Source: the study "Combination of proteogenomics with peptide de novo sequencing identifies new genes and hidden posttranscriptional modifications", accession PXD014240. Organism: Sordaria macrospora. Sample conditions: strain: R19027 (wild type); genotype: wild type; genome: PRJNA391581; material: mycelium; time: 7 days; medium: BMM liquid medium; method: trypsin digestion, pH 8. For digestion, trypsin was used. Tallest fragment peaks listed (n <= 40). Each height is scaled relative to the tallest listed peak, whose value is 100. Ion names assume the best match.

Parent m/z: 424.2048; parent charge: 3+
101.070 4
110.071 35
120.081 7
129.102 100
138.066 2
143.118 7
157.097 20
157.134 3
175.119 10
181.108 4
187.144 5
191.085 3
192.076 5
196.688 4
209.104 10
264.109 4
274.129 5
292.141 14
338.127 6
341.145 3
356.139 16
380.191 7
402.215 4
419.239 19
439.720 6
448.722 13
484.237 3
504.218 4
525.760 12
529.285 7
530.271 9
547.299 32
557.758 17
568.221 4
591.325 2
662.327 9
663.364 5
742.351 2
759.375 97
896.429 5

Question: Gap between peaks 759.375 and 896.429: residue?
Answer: Measured gap 137.054 versus residue mass 137.059: a match to histidine (H).

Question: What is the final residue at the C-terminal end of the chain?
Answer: R (arginine).

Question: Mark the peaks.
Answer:
m/z 175.119: y1 +R
m/z 419.239: y3 +PF
m/z 547.299: y4 +Q
m/z 662.327: y5 +D
m/z 759.375: y6 +P
m/z 380.191: y6++
m/z 896.429: y7 +H
m/z 448.722: y7++
m/z 484.237: y8++ +A
m/z 557.758: y9++ +M[Oxidation]
m/z 157.097: b2 +GV
m/z 402.215: y3-NH3
m/z 529.285: y4-H2O
m/z 530.271: y4-NH3
m/z 742.351: y6-NH3
m/z 439.720: y7-H2O++
m/z 525.760: y9-CH4SO++
m/z 129.102: a2
m/z 181.108: int AH-CO
m/z 209.104: int AH
m/z 341.145: int PDQ
m/z 356.139: int M[Oxidation]AH
m/z 101.070: immonium Q
m/z 110.071: immonium H
m/z 120.081: immonium F

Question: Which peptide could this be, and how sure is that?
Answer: GVM[Oxidation]AHPDQPFR (very high, 99%)

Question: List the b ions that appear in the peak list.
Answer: b2.

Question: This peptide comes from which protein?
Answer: TUG ubiquitin-like domain-containing protein (SMACR_04581, A0A8S9A758), residues 406 to 416.

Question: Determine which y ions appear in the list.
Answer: y1, y3, y4, y5, y6, y7, y8 and y9.